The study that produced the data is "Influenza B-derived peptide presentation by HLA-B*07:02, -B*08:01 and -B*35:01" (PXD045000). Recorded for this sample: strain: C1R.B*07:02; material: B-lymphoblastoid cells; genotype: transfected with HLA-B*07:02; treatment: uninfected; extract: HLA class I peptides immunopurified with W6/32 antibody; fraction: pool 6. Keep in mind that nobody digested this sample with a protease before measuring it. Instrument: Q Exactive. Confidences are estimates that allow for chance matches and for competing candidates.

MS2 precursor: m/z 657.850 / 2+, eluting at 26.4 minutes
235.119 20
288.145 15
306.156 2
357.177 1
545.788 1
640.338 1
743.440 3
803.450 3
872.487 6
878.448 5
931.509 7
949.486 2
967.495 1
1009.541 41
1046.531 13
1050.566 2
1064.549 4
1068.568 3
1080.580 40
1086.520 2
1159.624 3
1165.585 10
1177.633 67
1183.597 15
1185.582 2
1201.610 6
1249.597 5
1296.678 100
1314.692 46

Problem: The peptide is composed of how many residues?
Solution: 11 amino acid residues.

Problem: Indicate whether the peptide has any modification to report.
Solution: The answer is no.

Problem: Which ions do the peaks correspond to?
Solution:
y6 743.44
y7 +E 872.49
y8 +H 1009.54
y9 +A 1080.58
y10 +P 1177.63
b2 +HP 235.12
b3 +A 306.16
b9 1068.57
b10 +D 1183.60
y3-18 357.18
y10-18 1159.62
b3-18 288.15
b9-18 1050.57
b10-18 1165.59
precursor 1314.69

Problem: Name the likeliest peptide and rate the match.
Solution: HPAHERVLQDL, firm

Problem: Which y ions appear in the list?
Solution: y6, y7, y8, y9 and y10.

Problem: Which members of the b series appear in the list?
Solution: b2, b3, b9 and b10.

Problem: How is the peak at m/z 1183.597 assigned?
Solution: Identity of m/z 1183.597: b10 - the first 10 residues (HPAHERVLQD), charge 1+.

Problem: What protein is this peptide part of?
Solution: Coatomer subunit beta (COPB1, P53618), residues 311 to 321.